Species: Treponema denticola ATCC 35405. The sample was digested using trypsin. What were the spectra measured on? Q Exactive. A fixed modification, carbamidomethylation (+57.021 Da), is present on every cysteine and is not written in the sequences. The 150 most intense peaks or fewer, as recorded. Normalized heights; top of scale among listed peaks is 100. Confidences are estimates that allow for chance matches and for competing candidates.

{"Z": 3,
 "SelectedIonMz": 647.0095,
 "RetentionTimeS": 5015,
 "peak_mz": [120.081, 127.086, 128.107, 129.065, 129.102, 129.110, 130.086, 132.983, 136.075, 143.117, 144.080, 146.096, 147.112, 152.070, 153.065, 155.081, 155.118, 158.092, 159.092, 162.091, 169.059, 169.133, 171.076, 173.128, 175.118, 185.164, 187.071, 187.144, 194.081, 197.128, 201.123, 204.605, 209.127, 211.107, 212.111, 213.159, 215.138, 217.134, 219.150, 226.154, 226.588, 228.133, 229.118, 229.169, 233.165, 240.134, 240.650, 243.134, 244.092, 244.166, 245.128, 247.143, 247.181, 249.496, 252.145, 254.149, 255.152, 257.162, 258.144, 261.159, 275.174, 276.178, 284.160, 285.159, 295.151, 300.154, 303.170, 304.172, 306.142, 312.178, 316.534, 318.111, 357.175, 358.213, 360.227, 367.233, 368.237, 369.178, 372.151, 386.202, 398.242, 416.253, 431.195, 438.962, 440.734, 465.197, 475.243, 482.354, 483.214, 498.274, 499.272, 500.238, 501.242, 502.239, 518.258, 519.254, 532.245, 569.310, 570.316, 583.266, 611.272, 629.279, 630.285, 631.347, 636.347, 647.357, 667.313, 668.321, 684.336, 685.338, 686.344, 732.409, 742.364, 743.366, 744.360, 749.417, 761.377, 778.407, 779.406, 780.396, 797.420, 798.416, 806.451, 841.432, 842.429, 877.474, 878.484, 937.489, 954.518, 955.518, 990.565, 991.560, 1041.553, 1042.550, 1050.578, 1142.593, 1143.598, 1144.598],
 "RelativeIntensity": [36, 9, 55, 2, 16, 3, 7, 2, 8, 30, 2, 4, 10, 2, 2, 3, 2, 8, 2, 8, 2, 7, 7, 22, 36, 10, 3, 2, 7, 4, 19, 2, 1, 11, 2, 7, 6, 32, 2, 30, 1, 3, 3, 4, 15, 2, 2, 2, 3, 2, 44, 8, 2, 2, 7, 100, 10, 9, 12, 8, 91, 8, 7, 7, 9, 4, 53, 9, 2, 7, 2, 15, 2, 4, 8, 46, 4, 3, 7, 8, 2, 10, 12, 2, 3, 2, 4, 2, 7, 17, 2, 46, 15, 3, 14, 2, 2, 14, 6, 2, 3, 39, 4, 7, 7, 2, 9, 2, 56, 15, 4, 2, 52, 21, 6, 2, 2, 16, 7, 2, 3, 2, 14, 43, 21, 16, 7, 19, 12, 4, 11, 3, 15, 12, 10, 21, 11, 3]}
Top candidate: (+26.02)-VQIMADITSLVIEGMHR - highly likely
Theoretical neutral mass: 1938.0067 Da; Intensity explained: 52%; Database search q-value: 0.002; Taxon: Treponema denticola; Observed mass: 1938.007 Da; Residues whose order the peaks leave open: V1-Q2, G14-M15
Fragment ions: 254.149 b2 | 684.336 b6 | 742.364 y6 | 367.233 b3 | 500.238 y4 | 841.432 y7 | 629.279 y5 | 175.118 y1 | 226.154 a2 | 173.128 int. SL-CO | 1142.593 y10 | 743.366 y6 13C | 842.429 y7 13C | 201.123 int. SL | 937.489 y8-NH3 | 498.274 b4 | 1041.553 y9 | 318.111 int. MAD | 685.338 b6 13C | 501.242 y4 13C | 569.310 b5 | 431.195 int. IMAD | 954.518 y8 | 1042.550 y9 13C | 1143.598 y10 13C | 185.164 int. LV-CO | 255.152 b2 13C | 295.151 y2-NH3 | 667.313 b6-NH3 | 158.092 y1-NH3 | 483.214 y4-NH3 | 213.159 int. LV | 312.178 y2 | 570.316 b5 13C | 215.138 int. IT | 630.285 y5 13C | 368.237 b3 13C | 955.518 y8 13C | 300.154 int. ADI | 197.128 int. IT-H2O | 686.344 b6 13C2 | 1144.598 y10 13C2 | 229.118 int. DI | 797.420 b7 | 187.071 int. AD | 611.272 y5-H2O | 780.396 b7-NH3 | 306.142 y5-H2O++ | 187.144 int. IT-CO | 668.321 b6-NH3 13C | 243.134 int. IE